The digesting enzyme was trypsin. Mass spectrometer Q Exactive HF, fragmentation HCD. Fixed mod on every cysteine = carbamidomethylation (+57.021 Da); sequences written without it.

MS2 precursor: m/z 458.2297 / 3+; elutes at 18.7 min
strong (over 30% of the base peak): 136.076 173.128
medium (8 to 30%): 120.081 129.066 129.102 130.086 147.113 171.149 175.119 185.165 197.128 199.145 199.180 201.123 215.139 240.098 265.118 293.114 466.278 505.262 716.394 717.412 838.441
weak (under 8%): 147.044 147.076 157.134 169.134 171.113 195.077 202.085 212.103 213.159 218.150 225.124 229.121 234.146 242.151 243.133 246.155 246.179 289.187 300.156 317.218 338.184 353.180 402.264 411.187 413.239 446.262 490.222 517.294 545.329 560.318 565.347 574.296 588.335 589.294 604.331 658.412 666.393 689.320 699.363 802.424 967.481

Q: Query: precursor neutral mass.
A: It comes to 1371.667 Da, via (m/z − 1.00728) × 3.

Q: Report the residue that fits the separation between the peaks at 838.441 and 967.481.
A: The spacing comes out at 129.040. That corresponds to glutamate (E), residue mass 129.043.

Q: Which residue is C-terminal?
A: Lysine [K].

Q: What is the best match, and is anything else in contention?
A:
#1 YEIEGDTVYRK (99%)

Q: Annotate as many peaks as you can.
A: 129.102 y1-H2O | 130.086 y1-NH3 | 136.076 Imm-Y | 147.113 y1 | 265.118 a2 | 293.114 b2 | 300.156 int(IEG) | 466.278 y3 | 565.347 y4 | 666.393 y5 | 838.441 y7 | 967.481 y8